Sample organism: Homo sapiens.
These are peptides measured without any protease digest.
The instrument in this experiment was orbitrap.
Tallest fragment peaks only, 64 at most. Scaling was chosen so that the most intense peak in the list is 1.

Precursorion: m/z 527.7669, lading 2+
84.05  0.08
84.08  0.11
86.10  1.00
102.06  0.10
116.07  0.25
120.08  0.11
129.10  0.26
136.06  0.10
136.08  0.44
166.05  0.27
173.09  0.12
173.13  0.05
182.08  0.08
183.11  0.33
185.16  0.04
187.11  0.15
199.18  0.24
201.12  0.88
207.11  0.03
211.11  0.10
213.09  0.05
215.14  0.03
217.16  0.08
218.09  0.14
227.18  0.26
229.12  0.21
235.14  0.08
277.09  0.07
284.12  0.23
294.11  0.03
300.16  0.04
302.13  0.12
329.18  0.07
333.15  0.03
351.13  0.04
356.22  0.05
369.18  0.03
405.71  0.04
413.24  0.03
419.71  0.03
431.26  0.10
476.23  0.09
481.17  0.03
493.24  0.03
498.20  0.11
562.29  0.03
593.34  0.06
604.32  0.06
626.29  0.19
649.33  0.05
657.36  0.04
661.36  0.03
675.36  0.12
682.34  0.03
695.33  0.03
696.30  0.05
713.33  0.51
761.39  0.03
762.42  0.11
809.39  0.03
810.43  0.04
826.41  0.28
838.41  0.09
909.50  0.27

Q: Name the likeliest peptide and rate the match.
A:
1. EVLSKFGQM[Oxidation] (0.99)

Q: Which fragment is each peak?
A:
y_1: 166.05
y_2: 294.11
y_3: 351.13
y_4: 498.20
y_5: 626.29
y_6: 713.33
y_7: 826.41
b_2: 229.12
y_2-NH3: 277.09
y_4-NH3: 481.17
y_5-CH4SO: 562.29
y_6-CH4SO: 649.33
y_6-NH3: 696.30
y_7-CH4SO: 762.42
y_7-NH3: 809.39
b_2-H2O: 211.11
a_1: 102.06
a_2: 201.12
FGQ internal: 333.15
imm E-H2O: 84.05
imm K-NH3: 84.08
imm L/I: 86.10
imm F: 120.08

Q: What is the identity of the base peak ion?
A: It is imm L/I at m/z 86.10: the immonium ion of leucine or isoleucine.